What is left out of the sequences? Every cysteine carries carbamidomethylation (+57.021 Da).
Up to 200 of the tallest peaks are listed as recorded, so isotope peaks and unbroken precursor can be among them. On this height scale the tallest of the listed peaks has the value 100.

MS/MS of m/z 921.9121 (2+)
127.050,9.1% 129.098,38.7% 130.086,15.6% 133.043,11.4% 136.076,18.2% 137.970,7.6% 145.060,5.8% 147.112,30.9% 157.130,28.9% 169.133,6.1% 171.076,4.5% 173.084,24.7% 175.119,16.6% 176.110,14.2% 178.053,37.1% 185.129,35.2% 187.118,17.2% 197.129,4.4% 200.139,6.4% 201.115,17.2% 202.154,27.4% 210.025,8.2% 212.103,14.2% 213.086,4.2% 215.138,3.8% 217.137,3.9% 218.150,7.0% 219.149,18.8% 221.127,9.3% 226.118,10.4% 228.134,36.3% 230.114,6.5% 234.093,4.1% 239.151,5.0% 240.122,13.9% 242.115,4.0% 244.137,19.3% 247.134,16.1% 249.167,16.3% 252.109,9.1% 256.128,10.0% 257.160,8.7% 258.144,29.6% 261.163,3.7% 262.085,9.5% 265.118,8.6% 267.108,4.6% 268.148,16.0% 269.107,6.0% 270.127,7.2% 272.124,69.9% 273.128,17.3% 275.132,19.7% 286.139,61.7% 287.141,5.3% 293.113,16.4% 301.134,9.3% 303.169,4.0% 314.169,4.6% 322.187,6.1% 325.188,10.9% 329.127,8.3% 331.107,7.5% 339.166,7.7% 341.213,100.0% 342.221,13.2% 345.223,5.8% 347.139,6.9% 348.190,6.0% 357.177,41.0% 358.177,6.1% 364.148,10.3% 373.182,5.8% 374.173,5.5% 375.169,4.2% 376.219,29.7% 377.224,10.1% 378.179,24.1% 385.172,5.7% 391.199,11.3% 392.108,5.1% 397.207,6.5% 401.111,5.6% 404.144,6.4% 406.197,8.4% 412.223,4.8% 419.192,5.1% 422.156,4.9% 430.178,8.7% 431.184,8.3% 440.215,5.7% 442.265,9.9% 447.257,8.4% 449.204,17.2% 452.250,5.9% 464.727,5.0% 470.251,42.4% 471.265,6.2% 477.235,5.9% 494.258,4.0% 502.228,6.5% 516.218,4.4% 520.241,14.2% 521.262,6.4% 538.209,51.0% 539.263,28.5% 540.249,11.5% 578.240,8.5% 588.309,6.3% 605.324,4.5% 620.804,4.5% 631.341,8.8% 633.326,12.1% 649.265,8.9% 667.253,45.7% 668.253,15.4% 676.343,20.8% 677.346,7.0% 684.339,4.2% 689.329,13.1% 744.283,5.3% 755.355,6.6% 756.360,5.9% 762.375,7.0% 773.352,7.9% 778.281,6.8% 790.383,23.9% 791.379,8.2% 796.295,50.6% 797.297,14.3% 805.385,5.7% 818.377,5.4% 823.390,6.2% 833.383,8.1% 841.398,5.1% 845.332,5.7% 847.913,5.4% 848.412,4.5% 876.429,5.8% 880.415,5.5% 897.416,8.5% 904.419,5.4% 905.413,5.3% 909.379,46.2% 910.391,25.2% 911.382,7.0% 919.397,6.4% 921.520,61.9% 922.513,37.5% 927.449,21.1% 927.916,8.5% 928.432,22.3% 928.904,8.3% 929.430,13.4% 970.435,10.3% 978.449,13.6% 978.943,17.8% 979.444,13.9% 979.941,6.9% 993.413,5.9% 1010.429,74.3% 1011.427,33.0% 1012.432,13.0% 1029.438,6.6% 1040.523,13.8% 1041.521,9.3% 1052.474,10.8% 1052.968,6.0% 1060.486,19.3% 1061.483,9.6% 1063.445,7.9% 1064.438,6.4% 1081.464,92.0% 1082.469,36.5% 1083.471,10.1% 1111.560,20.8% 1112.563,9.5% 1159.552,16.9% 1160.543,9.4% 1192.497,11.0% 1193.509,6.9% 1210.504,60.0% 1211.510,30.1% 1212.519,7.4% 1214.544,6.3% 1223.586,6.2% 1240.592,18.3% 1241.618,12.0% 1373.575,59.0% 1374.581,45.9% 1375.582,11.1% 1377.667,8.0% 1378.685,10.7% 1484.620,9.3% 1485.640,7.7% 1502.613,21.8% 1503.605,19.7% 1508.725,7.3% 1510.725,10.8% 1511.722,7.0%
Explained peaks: 130.086 = y1-NH3 | 133.043 = imm(C(cam)) | 136.076 = imm(Y) | 147.112 = y1 | 157.130 = a2 | 185.129 = b2 | 200.139 = y2-H2O | 218.150 = y2 | 339.166 = internal AK[+27.9949]E-H2O | 341.213 = b3 | 357.177 = internal AK[+27.9949]E | 358.177 = internal AK[+27.9949]E M+1 | 364.148 = internal YEA | 378.179 = y3 | 392.108 = internal CCA | 404.144 = internal EYE-H2O | 422.156 = internal EYE | 449.204 = internal K[+27.9949]EY | 452.250 = b4-H2O | 520.241 = internal AK[+27.9949]EY | 538.209 = y4 | 605.324 = a5 | 633.326 = b5 | 667.253 = y5 | 668.253 = y5 M+1 | 762.375 = b6 | 778.281 = y6-H2O | 796.295 = y6 | 797.297 = y6 M+1 | 909.379 = y7 | 1010.429 = y8 | 1011.427 = y8 M+1 | 1012.432 = y8 M+2 | 1063.445 = y9-H2O | 1081.464 = y9 | 1082.469 = y9 M+1 | 1083.471 = y9 M+2 | 1159.552 = b10-NH3 | 1192.497 = y10-H2O | 1193.509 = y10-H2O M+1 | 1210.504 = y10 | 1211.510 = y10 M+1 | 1212.519 = y10 M+2 | 1373.575 = y11 | 1374.581 = y11 M+1 | 1375.582 = y11 M+2 | 1484.620 = y12-H2O | 1502.613 = y12 | 1503.605 = y12 M+1
Match: LAK[+27.9949]EYEATLEECCAK (90%)
Modifications: formylation on K3
Formula: C77H123N19O29S2
Calculated monoisotopic mass: 1841.8176 Da
Explained intensity: 40%
Protein: Albumin (ALB, P02769)
Location: 372-386
Taxon: Bos taurus
Measured neutral mass: 1841.810 Da
Order not shown by the fragments: L1-A2

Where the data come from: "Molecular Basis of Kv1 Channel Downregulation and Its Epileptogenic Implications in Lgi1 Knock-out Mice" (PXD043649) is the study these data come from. Source species: Mus musculus. Conditions of this sample: extract: anti-Kv1.2 immunoprecipitate (CHAPS-solubilised). The peptides come from proteins digested with trypsin. Recorded on Q Exactive.